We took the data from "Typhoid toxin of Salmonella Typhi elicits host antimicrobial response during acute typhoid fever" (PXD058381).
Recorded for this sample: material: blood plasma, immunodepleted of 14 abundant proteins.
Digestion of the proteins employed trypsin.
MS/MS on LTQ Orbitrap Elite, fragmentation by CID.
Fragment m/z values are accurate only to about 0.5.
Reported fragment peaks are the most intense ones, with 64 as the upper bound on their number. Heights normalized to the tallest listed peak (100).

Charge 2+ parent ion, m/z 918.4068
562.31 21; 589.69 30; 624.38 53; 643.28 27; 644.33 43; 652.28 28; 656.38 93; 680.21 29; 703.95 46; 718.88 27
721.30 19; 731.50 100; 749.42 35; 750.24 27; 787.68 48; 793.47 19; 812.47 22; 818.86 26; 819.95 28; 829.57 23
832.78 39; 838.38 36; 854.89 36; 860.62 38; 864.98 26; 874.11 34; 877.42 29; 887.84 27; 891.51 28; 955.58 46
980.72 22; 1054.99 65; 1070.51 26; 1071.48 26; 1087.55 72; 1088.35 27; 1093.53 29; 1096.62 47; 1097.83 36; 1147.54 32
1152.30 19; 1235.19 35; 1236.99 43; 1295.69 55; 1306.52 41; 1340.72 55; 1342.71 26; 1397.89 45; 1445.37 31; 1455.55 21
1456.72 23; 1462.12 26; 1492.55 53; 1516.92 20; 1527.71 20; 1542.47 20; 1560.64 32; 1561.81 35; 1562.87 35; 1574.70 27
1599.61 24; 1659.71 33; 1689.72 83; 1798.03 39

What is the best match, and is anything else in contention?
C[+57.0215]TESGWRPLPSC[+57.0215]EEK (0.99)

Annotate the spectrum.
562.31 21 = unassigned; 589.69 30 = unassigned; 624.38 53 = unassigned; 643.28 27 = unassigned; 644.33 43 = unassigned; 652.28 28 = y5; 656.38 93 = unassigned; 680.21 29 = y11++; 703.95 46 = unassigned; 718.88 27 = unassigned
721.30 19 = b6; 731.50 100 = unassigned; 749.42 35 = y6; 750.24 27 = unassigned; 787.68 48 = unassigned; 793.47 19 = unassigned; 812.47 22 = unassigned; 818.86 26 = unassigned; 819.95 28 = unassigned; 829.57 23 = y14-H2O++
832.78 39 = unassigned; 838.38 36 = y14++; 854.89 36 = unassigned; 860.62 38 = unassigned; 864.98 26 = unassigned; 874.11 34 = unassigned; 877.42 29 = b7; 887.84 27 = unassigned; 891.51 28 = unassigned; 955.58 46 = unassigned
980.72 22 = unassigned; 1054.99 65 = unassigned; 1070.51 26 = b9-NH3; 1071.48 26 = unassigned; 1087.55 72 = b9; 1088.35 27 = unassigned; 1093.53 29 = unassigned; 1096.62 47 = unassigned; 1097.83 36 = unassigned; 1147.54 32 = unassigned
1152.30 19 = unassigned; 1235.19 35 = unassigned; 1236.99 43 = unassigned; 1295.69 55 = unassigned; 1306.52 41 = unassigned; 1340.72 55 = unassigned; 1342.71 26 = unassigned; 1397.89 45 = unassigned; 1445.37 31 = unassigned; 1455.55 21 = unassigned
1456.72 23 = unassigned; 1462.12 26 = unassigned; 1492.55 53 = unassigned; 1516.92 20 = unassigned; 1527.71 20 = unassigned; 1542.47 20 = unassigned; 1560.64 32 = b13; 1561.81 35 = b13 isotope; 1562.87 35 = unassigned; 1574.70 27 = y13
1599.61 24 = unassigned; 1659.71 33 = unassigned; 1689.72 83 = b14; 1798.03 39 = unassigned

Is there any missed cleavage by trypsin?
Missed sites: 0.

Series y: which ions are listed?
y5, y6, y11, y13 and y14.